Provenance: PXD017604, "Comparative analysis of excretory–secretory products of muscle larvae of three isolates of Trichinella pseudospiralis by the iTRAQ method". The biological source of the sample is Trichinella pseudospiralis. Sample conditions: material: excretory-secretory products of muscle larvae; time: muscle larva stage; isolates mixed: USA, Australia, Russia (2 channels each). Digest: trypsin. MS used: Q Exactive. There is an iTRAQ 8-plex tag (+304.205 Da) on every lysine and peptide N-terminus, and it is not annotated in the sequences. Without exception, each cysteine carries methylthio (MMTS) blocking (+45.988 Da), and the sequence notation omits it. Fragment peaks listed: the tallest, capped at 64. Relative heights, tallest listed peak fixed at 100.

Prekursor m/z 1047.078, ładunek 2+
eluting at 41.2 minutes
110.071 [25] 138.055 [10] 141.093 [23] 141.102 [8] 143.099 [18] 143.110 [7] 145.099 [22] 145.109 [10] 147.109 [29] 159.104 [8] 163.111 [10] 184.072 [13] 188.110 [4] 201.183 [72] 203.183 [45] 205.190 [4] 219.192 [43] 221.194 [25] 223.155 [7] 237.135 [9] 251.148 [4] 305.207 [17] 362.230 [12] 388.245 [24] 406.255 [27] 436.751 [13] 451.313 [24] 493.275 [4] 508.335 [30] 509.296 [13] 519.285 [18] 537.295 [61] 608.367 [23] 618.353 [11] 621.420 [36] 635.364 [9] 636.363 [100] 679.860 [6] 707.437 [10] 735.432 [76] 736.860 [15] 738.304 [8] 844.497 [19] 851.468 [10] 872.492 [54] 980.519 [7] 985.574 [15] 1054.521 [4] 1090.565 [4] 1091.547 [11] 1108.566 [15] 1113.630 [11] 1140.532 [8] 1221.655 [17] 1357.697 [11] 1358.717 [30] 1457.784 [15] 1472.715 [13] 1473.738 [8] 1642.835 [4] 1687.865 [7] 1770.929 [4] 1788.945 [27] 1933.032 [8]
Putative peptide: TMVVHIQEDDLGK 99%
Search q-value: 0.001; Source protein: Superoxide dismutase [Cu-Zn] (sod1, A0A0V1G1Y9); Position in protein: 116-128; Observed mass: 2092.141 Da
Explained peaks: 110.07 = imm H, 223.16 = int HI-CO, 237.14 = int VH, 251.15 = int HI, 305.21 = intact tag, 406.26 = b1, 451.31 = y1, 508.34 = y2, 509.30 = a2, 519.29 = b2-H2O, 537.30 = b2, 608.37 = a3, 618.35 = b3-H2O, 621.42 = y3, 636.36 = b3, 679.86 = y9(2+), 707.44 = a4, 735.43 = b4, 736.86 = b10(2+), 844.50 = a5, 851.47 = y5, 872.49 = b5, 980.52 = y6, 985.57 = b6, 1090.57 = y7-H2O, 1091.55 = y7-NH3, 1108.57 = y7, 1113.63 = b7, 1221.66 = y8, 1357.70 = b9, 1358.72 = y9, 1457.78 = y10, 1472.72 = b10, 1642.84 = b12, 1687.87 = y12